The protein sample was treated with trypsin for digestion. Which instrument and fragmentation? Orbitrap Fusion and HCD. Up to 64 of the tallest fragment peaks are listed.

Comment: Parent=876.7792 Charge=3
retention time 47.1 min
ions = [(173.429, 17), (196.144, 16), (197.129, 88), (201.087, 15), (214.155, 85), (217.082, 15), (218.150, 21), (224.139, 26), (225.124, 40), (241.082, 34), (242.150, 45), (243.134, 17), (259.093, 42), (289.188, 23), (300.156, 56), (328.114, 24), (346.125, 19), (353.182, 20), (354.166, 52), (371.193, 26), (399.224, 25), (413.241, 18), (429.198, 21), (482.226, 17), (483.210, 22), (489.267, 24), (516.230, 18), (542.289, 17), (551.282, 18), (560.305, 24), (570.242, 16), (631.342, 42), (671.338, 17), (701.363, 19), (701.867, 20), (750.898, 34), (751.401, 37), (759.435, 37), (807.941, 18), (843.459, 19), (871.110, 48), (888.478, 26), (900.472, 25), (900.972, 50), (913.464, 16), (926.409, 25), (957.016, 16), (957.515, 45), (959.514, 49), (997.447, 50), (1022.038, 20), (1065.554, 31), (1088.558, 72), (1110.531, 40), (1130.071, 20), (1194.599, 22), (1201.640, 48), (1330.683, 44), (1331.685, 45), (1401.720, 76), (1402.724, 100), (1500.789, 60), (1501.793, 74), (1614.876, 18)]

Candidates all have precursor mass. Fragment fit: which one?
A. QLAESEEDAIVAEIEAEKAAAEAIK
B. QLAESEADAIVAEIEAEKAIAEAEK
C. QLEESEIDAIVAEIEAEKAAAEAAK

C fits best. For the b and y ions, the match counts are 1 for A, 3 for B and 19 for C.

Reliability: confident
Marked peaks: 201.087 int. AE | 214.155 a2 | 217.082 int. ES | 218.150 y2 | 224.139 b2-18 | 225.124 b2-17 | 241.082 int. EE-18 | 242.150 b2 | 243.134 int. LE | 259.093 int. EE | 289.188 y3 | 300.156 int. IDA | 328.114 int. EES-18 | 346.125 int. EES | 353.182 b3-18 | 354.166 b3-17 | 371.193 b3 | 399.224 int. DAIV | 413.241 int. IDAI | 429.198 int. EIDA | 482.226 b4-18 | 483.210 b4-17 | 489.267 y5 | 542.289 y6-18 | 560.305 y6 | 570.242 b5-17 | 631.342 y7 | 701.363 y14^2+ | 701.867 y14^2+ 13C | 750.898 y15^2+ | 751.401 y15^2+ 13C | 759.435 y8 | 871.110 precursor-17^3+ | 888.478 y9 | 900.472 y18^2+ | 900.972 y18^2+ 13C | 926.409 b8-18 | 957.016 y19^2+ | 959.514 y10 | 997.447 b9-18 | 1088.558 y11 | 1110.531 b10-18 | 1201.640 y12 | 1330.683 y13 | 1331.685 y13 13C | 1401.720 y14 | 1402.724 y14 13C | 1500.789 y15 | 1501.793 y15 13C